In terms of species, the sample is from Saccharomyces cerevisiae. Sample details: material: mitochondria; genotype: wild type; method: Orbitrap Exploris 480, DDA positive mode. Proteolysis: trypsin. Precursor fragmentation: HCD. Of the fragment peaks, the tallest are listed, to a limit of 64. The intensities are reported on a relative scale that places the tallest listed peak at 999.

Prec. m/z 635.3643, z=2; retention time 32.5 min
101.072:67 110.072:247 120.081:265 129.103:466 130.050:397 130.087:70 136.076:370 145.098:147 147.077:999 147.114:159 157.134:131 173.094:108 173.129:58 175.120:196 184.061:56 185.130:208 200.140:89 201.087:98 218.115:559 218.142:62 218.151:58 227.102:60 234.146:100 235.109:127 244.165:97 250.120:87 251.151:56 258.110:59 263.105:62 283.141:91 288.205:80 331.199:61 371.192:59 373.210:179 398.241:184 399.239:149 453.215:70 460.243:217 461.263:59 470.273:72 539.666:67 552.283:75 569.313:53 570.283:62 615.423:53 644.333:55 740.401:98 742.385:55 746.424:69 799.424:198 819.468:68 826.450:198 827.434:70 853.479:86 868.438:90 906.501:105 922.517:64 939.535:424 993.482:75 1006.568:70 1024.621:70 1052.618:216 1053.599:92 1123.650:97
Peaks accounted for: immonium Q 101.072, y1-NH3 130.050, y1 147.077, b2 200.140, y2-NH3 201.087, y2 218.115, int(PGQ) 283.141, y3 331.199, b10-H2O++ 461.263, b10++ 470.273, b6-NH3 552.283, b6 569.313, b9 826.450, b10-NH3 922.517, b10 939.535, a11 1024.621, b11 1052.618, b12 1123.650
Leading candidate: KAPGQSTVGLLAQ
Confidence: very strong
Theoretical neutral mass: 1268.7089 Da; Error: +4.1 ppm; Protein match: Mitochondrial phosphate carrier protein (MIR1, P23641); Location: 247-259; Organism: Saccharomyces cerevisiae; Neutral mass: 1268.714 Da